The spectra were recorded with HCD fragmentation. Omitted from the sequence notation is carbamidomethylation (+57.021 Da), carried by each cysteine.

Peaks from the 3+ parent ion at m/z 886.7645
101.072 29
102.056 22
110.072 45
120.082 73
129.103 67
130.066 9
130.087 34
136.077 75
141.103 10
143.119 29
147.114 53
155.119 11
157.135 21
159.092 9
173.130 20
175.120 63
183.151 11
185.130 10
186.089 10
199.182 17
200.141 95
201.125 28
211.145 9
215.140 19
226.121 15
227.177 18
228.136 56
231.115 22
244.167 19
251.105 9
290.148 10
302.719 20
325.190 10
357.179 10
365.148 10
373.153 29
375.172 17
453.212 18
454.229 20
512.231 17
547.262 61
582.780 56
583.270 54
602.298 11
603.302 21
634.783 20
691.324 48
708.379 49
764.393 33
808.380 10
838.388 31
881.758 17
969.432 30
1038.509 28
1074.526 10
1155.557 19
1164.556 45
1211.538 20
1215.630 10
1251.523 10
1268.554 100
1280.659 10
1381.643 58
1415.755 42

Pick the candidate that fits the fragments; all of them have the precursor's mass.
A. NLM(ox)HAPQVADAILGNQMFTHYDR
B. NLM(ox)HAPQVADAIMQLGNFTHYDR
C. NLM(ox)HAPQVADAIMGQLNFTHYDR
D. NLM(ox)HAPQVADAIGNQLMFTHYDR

The answer is NLM(ox)HAPQVADAILGNQMFTHYDR, option A. The matched b and y ions number 20 for A, 16 for B, 16 for C and 17 for D.

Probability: 99%
Fragment ions: 1268.554 -> y10, 200.141 -> a2, 136.077 -> imm(Y), 120.082 -> imm(F), 175.120 -> y1, 547.262 -> b10²⁺, 1381.643 -> y11, 582.780 -> b11²⁺, 228.136 -> b2, 583.270 -> b5, 691.324 -> y5, 1164.556 -> b11, 110.072 -> imm(H), 838.388 -> y6, 969.432 -> y7, 101.072 -> imm(Q), 1038.509 -> y18²⁺, 157.135 -> internal AI-CO, 1211.538 -> y9, 454.229 -> b8²⁺, 634.783 -> y10²⁺, 227.177 -> internal IL, 453.212 -> y3, 375.172 -> b3, 199.182 -> internal IL-CO, 512.231 -> b4, 226.121 -> internal PQ, 325.190 -> internal PQV, 1251.523 -> y10-NH3, 290.148 -> y2, 185.130 -> internal AI, 357.179 -> internal VADA, 808.380 -> b7